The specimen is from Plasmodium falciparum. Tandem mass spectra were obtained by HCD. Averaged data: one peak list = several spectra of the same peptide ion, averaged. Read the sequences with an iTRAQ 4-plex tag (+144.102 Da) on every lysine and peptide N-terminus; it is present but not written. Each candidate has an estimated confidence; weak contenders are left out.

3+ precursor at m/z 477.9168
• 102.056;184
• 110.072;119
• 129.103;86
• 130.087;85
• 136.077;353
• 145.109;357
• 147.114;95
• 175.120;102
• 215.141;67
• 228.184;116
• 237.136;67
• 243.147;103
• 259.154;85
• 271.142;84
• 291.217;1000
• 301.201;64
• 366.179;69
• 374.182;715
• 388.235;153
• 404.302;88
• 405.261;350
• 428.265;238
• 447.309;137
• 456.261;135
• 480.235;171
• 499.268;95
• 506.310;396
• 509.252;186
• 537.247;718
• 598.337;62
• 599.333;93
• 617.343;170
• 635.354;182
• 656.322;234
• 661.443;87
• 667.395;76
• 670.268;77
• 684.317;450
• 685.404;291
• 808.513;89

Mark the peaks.
291.217	y1+
405.261	y2+
506.310	y3+
635.354	y4+
259.154	b1+
374.182	b2+
537.247	b3+
684.317	b4+
388.235	y2-NH3+
617.343	y4-H2O+
509.252	a3+
656.322	a4+
102.056	imm(E)
136.077	imm(Y)
145.109	tag ion

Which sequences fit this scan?
NDYFIETNK - secure

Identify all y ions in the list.
y1, y2, y3 and y4.

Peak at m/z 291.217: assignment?
mz=291.217; ion=y1+; description=the last residue (K), charge 1+

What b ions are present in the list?
b1, b2, b3 and b4.

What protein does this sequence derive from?
Probable inorganic pyrophosphatase (MAL3P6.3, O77392), residues 34 to 42.